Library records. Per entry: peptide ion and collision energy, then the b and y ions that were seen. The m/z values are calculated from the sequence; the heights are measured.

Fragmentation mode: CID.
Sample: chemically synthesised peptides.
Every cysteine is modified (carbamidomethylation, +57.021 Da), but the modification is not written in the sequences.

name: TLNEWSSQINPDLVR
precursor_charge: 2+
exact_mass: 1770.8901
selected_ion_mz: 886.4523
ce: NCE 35
|m/z (Th)|Relative intensity|Annotation|
|---:|---:|---:|
|713.39|100|y6|
|599.35|95|y5|
|826.48|52|y7|
|1128.60|48|y10|
|1041.57|41|y9|
|1059.51|33|b9|
|1173.55|32|b10|
|1314.68|18|y11|
|946.43|14|b8|
|954.54|14|y8|
|644.30|9|b5|
|779.39|9|y13^2|
|387.27|8|y3|
|1597.79|8|b14|
|458.22|6|b4|
|731.34|6|b6|
|1443.72|4|y12|
|1498.72|4|b13|
|274.19|3|y2|
|502.30|3|y4|
|818.37|3|b7|
|657.84|2|y11^2|
|1385.63|2|b12|
|835.93|1|y14^2|
|1270.61|1|b11|
|1557.77|1|y13|
//

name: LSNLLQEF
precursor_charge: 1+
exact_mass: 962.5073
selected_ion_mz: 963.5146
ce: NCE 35
|m/z (Th)|Relative intensity|Annotation|
|---:|---:|---:|
|798.44|100|b7|
|669.39|58|b6|
|763.40|42|y6|
|541.33|36|b5|
|428.25|18|b4|
|423.19|17|y3|
|536.27|13|y4|
|315.17|8|b3|
|649.36|7|y5|
//

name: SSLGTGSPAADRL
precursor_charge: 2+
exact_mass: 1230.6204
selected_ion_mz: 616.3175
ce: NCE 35
|m/z (Th)|Relative intensity|Annotation|
|---:|---:|---:|
|642.36|100|y6|
|944.43|87|b11|
|786.41|75|y8|
|572.80|41|y12^2|
|529.29|34|y11^2|
|550.77|34|b12^2|
|729.39|29|y7|
|887.46|28|y9|
|472.74|18|y10^2|
|590.28|15|b7|
|288.20|10|y2|
|446.22|10|b5|
|474.27|10|y4|
|403.23|9|y3|
|503.25|9|b6|
|345.18|6|b4|
|545.30|6|y5|
|758.37|4|b9|
|829.41|4|b10|
|393.71|1|y8^2|
|444.23|1|y9^2|
//

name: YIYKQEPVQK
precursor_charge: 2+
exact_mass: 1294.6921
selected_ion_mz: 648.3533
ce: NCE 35
|m/z (Th)|Relative intensity|Annotation|
|---:|---:|---:|
|510.28|100|y8^2|
|471.29|95|y4|
|1019.55|88|y8|
|511.27|80|b8^2|
|728.39|79|y6|
|825.41|57|b6|
|856.49|50|y7|
|1021.54|44|b8|
|600.34|42|y5|
|1149.59|31|b9|
|566.82|27|y9^2|
|277.15|26|b2|
|696.37|20|b5|
|568.31|17|b4|
|575.30|15|b9^2|
|440.22|14|b3|
|275.17|13|y2|
|428.75|11|y7^2|
|374.24|6|y3|
|461.74|6|b7^2|
|1132.64|5|y9|
|413.21|4|b6^2|
|922.47|2|b7|
//

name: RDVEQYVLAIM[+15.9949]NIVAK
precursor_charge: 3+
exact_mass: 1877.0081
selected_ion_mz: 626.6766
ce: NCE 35
|m/z (Th)|Relative intensity|Annotation|
|---:|---:|---:|
|781.41|100|b13^2|
|830.94|93|b14^2|
|866.46|91|b15^2|
|537.78|75|b9^2|
|804.46|56|y7|
|502.26|55|b8^2|
|875.50|51|y8|
|445.72|46|b7^2|
|691.38|44|y6|
|754.41|41|y13^2|
|594.32|38|b10^2|
|544.35|36|y5|
|988.59|36|y9|
|791.37|31|b6|
|890.44|29|b7|
|317.22|23|y3|
|724.86|23|b12^2|
|494.80|21|y9^2|
|218.15|19|y2|
|667.84|19|b11^2|
|438.25|18|y8^2|
|1074.56|16|b9|
|402.74|14|y7^2|
|1003.52|14|b8|
|396.19|12|b6^2|
|430.30|8|y4|
|628.30|8|b5|
|689.89|8|y12^2|
|500.25|5|b4|
|625.86|5|y11^2|
|371.20|4|b3|
|861.46|4|y15^2|
|803.95|3|y14^2|
|314.66|2|b5^2|
|346.19|2|y6^2|
|1087.65|2|y10|
|1187.64|2|b10|
|272.14|1|b2|
//

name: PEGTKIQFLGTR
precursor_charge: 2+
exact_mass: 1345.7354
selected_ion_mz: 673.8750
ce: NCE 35
|m/z (Th)|Relative intensity|Annotation|
|---:|---:|---:|
|560.83|100|y10^2|
|721.40|69|y6|
|834.48|69|y7|
|1120.65|31|y10|
|593.34|29|y5|
|962.58|29|y8|
|333.19|26|y3|
|513.27|26|b5|
|625.35|26|y11^2|
|626.35|24|b6|
|481.79|19|y8^2|
|446.27|14|y4|
|507.78|14|b9^2|
|1014.56|12|b9|
|1063.63|10|y9|
|276.17|7|y2|
|385.17|7|b4|
|532.32|7|y9^2|
|586.82|7|b11^2|
|754.41|7|b7|
|227.10|5|b2|
|284.12|5|b3|
|901.48|5|b8|
|1249.69|5|y11|
|1071.58|2|b10|
|1172.63|2|b11|
//

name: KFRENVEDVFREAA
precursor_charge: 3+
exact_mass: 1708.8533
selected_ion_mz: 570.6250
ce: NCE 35
|m/z (Th)|Relative intensity|Annotation|
|---:|---:|---:|
|791.39|100|y13^2|
|807.40|67|y7|
|593.30|66|y5|
|559.29|45|b9^2|
|692.37|44|y6|
|452.24|39|b7^2|
|509.75|37|b8^2|
|936.44|20|y8|
|387.72|19|b6^2|
|561.31|18|b4|
|775.39|17|b12^2|
|810.91|17|b13^2|
|717.85|16|y12^2|
|446.24|14|y4|
|710.87|7|b11^2|
|774.43|6|b6|
|346.69|4|y6^2|
|468.72|4|y8^2|
|632.82|4|b10^2|
|675.36|4|b5|
|903.47|4|b7|
|1018.50|3|b8|
|297.16|2|y5^2|
|338.18|2|b5^2|
|432.27|2|b3|
|281.16|1|b4^2|
//

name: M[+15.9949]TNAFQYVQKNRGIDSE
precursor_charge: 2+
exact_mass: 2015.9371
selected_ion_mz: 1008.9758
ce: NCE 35
|m/z (Th)|Relative intensity|Annotation|
|---:|---:|---:|
|891.93|100|b15^2|
|790.37|12|y7|
|1046.52|12|y9|
|1308.65|12|y11|
|1145.59|11|y10|
|918.46|10|y8|
|884.93|9|y15^2|
|935.46|8|y16^2|
|1436.71|7|y12|
|676.33|4|y6|
|749.37|4|b12^2|
|827.91|4|y14^2|
|834.42|4|b14^2|
|872.36|4|b7|
|1583.78|4|y13|
|709.30|3|b6|
|792.39|3|y13^2|
|971.43|3|b8|
|434.17|2|b4|
|581.24|2|b5|
|1099.49|2|b9|
|718.86|1|y12^2|
|1227.58|1|b10|
|1341.63|1|b11|
//

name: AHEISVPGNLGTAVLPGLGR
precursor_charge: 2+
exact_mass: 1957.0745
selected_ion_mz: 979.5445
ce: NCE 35
|m/z (Th)|Relative intensity|Annotation|
|---:|---:|---:|
|1321.76|100|y14|
|637.33|19|b6|
|1459.79|19|b15|
|499.30|15|y5|
|1507.86|10|y16|
|612.38|9|y6|
|1346.71|9|b14|
|940.56|6|y10|
|1420.83|6|y15|
|338.15|4|b3|
|451.23|4|b4|
|1018.53|4|b10|
|538.26|3|b5|
|1053.64|3|y11|
|1620.94|3|y17|
|711.45|2|y7|
|782.49|2|y8|
|875.50|2|y18^2|
|883.54|2|y9|
|905.45|2|b9|
|944.03|2|y19^2|
|1224.71|2|y13|
|1247.64|2|b13|
|1749.99|2|y18|
|661.38|1|y14^2|
|1726.95|1|b18|
//

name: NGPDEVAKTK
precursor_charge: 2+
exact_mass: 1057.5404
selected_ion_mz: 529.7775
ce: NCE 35
|m/z (Th)|Relative intensity|Annotation|
|---:|---:|---:|
|444.25|100|y8^2|
|472.76|91|y9^2|
|675.40|25|y6|
|447.29|24|y4|
|248.16|22|y2|
|546.36|18|y5|
|887.48|18|y8|
|513.19|15|b5|
|912.44|12|b9|
|376.26|9|y3|
|384.15|9|b4|
|811.39|8|b8|
|456.72|5|b9^2|
|612.26|5|b6|
|790.43|5|y7|
|172.07|4|b2|
|683.30|3|b7|
|338.21|2|y6^2|
|395.72|2|y7^2|
|944.50|2|y9|
|269.12|1|b3|
//

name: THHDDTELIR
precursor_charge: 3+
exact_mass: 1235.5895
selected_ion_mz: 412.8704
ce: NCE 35
|m/z (Th)|Relative intensity|Annotation|
|---:|---:|---:|
|401.29|100|y3|
|303.62|45|b5^2|
|418.66|33|b7^2|
|530.33|32|y4|
|354.14|30|b6^2|
|288.20|27|y2|
|475.20|21|b8^2|
|631.38|17|y5|
|491.20|12|b4|
|531.75|10|b9^2|
|606.23|10|b5|
|175.12|9|y1|
|568.28|7|y9^2|
|246.10|6|b4^2|
|239.11|5|b2|
|376.17|5|b3|
|707.27|5|b6|
|836.32|5|b7|
|201.15|4|y3^2|
|316.19|4|y5^2|
|373.71|3|y6^2|
|499.75|3|y8^2|
|746.40|2|y6|
//

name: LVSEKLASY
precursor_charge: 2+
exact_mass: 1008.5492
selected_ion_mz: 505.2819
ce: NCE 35
|m/z (Th)|Relative intensity|Annotation|
|---:|---:|---:|
|797.40|100|y7|
|213.16|27|b2|
|741.45|10|b7|
|828.48|9|b8|
|269.11|8|y2|
|182.08|6|y1|
|399.21|3|y7^2|
|581.33|3|y5|
|710.37|3|y6|
|300.19|2|b3|
|670.41|2|b6|
|896.47|2|y8|
|414.74|1|b8^2|
|429.23|1|b4|
|453.23|1|y4|
//

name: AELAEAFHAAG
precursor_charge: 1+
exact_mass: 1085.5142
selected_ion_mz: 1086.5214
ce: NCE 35
|m/z (Th)|Relative intensity|Annotation|
|---:|---:|---:|
|940.45|100|b9|
|1011.49|75|b10|
|869.42|44|b8|
|732.36|7|b7|
|886.44|6|y9|
|573.28|5|y6|
|502.24|4|y5|
|355.17|3|y4|
|773.36|3|y8|
|585.29|2|b6|
|702.32|2|y7|
|514.25|1|b5|
//

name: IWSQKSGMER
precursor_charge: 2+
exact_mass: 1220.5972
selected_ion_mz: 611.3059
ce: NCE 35
|m/z (Th)|Relative intensity|Annotation|
|---:|---:|---:|
|579.26|100|y5|
|922.44|75|y8|
|554.76|61|y9^2|
|461.72|55|y8^2|
|707.35|25|y6|
|300.17|20|b2|
|835.41|18|y7|
|492.22|16|y4|
|730.39|9|b6|
|387.20|7|b3|
|515.26|7|b4|
|1047.49|7|b9|
|175.12|5|y1|
|304.16|5|y2|
|354.18|5|y6^2|
|435.20|5|y3|
|459.73|5|b8^2|
|643.36|5|b5|
|787.41|5|b7|
|918.45|5|b8|
|322.18|2|b5^2|
//